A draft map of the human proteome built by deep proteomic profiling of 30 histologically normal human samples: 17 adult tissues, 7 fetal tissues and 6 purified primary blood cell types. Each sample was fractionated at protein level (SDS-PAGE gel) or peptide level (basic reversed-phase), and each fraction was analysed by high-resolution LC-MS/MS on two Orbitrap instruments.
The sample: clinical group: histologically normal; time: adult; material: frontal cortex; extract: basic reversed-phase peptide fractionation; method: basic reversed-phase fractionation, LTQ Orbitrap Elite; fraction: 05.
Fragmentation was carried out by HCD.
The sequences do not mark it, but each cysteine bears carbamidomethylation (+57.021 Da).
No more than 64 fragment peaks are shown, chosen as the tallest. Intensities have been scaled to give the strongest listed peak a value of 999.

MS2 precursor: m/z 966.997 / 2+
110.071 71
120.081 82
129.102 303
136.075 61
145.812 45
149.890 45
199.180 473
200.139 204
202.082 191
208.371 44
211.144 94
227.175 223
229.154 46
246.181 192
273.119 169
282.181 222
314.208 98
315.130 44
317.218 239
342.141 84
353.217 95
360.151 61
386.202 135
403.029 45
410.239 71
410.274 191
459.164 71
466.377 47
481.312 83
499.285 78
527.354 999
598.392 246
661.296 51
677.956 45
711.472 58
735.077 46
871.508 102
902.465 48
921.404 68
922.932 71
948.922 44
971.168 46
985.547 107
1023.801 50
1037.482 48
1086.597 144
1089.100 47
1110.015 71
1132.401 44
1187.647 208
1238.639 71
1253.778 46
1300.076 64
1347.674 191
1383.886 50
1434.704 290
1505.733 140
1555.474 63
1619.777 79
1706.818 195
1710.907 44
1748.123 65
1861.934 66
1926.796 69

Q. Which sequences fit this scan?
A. IISNASCTTNCLAPLAKV [almost certain]

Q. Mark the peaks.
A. 199.180 = a2; 200.139 = int(AK); 202.082 = int(SN); 211.144 = int(PL); 227.175 = b2; 229.154 = y2-NH3; 246.181 = y2; 273.119 = int(SNA); 282.181 = int(LAP); 314.208 = b3; 317.218 = y3; 353.217 = int(APLA); 360.151 = int(SNAS); 386.202 = int(ISNA); 410.239 = b4-H2O; 410.274 = int(PLAK); 499.285 = b5; 527.354 = y5; 598.392 = y6; 711.472 = y7; 871.508 = y8; 985.547 = y9; 1086.597 = y10; 1187.647 = y11; 1347.674 = y12; 1434.704 = y13; 1505.733 = y14; 1619.777 = y15; 1706.818 = y16

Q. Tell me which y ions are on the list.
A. y2, y3, y5, y6, y7, y8, y9, y10, y11, y12, y13, y14, y15 and y16.

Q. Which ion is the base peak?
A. For m/z 527.354, the assignment is y5: the last 5 residues (PLAKV), charge 1+.

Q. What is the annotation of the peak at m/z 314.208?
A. The peak at m/z 314.208 is b3: the first 3 residues (IIS), charge 1+.